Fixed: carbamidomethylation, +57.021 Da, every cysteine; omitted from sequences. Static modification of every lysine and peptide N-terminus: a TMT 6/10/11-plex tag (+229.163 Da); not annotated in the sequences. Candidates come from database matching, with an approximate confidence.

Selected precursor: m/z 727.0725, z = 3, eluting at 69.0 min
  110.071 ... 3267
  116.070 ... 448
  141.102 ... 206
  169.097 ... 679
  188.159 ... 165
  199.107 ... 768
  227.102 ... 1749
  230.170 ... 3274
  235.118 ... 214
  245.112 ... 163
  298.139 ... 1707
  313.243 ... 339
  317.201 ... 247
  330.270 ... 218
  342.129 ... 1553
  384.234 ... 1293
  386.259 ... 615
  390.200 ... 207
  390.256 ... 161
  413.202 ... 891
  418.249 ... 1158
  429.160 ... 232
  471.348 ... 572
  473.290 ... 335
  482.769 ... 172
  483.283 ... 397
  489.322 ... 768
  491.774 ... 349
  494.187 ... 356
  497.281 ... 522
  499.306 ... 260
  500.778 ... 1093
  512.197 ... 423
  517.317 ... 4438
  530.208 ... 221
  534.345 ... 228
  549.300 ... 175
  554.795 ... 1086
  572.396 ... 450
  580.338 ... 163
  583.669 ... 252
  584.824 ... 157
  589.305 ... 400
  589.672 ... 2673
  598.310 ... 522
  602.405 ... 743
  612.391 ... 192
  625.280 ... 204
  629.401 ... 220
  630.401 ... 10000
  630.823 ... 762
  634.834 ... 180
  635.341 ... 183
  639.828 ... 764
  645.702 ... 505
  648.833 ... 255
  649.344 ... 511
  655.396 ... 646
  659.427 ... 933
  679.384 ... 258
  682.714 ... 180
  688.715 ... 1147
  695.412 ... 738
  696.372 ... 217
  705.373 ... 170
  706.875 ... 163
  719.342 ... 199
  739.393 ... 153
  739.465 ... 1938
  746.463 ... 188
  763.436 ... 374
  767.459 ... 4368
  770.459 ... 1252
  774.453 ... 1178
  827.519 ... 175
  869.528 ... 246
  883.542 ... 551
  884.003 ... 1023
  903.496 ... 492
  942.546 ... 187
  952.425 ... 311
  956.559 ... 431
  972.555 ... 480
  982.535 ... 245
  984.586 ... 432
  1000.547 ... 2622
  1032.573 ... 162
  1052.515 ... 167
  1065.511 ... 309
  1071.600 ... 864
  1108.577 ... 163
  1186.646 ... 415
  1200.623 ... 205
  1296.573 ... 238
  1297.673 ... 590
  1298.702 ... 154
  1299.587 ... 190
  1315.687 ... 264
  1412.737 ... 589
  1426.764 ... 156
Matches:
1) STVLHPEDSTLKPAEP, probability 0.99
Chemical formula: C91[13C]8H161N21[15N]2O31 | Error: +0.9 ppm | Share of listed intensity explained: 70% | Cleavages seen: 14 of 15 | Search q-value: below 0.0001 | Taxon: Felis catus | Precursor neutral mass: 2178.196 Da | Residues the ladder does not order: P13-A14
Peak assignments: 116.070 (y1), 245.112 (y2), 413.202 (y4), 770.459 (y5), 883.542 (y6), 984.586 (y7), 1186.646 (y9), 1315.687 (y10), 1412.737 (y11), 706.875 (y11^2), 317.201 (b1), 418.249 (b2), 517.317 (b3), 630.401 (b4), 767.459 (b5), 384.234 (b5^2), 497.281 (b7^2), 1108.577 (b8), 554.795 (b8^2), 598.310 (b9^2), 648.833 (b10^2), 705.373 (b11^2), 884.003 (b12^2), 1032.573 (b15^2), 227.102 (y2-18), 298.139 (y3-18), 584.824 (y9-18^2), 1297.673 (y10-18), 649.344 (y10-18^2), 499.306 (b3-18), 612.391 (b4-18), 589.305 (b9-18^2), 639.828 (b10-18^2), 696.372 (b11-18^2), 390.256 (a2), 489.322 (a3), 602.405 (a4), 739.465 (a5), 141.102 (int. PA-28), 169.097 (int. PA), 235.118 (int. HP), 342.129 (int. PED), 429.160 (int. PEDS), 471.348 (int. LK), 530.208 (int. PEDST), 572.396 (int. TLK), 655.396 (int. KPAE), 659.427 (int. STLK), 110.071 (Imm-H), 230.170 (cleaved tag)

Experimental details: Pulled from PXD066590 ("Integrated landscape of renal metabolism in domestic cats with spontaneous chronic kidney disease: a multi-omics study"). Sample source (organism): Felis catus. Conditions of this sample: material: kidney cortex. Enzyme used for proteolysis: trypsin. Run on Orbitrap Fusion Lumos.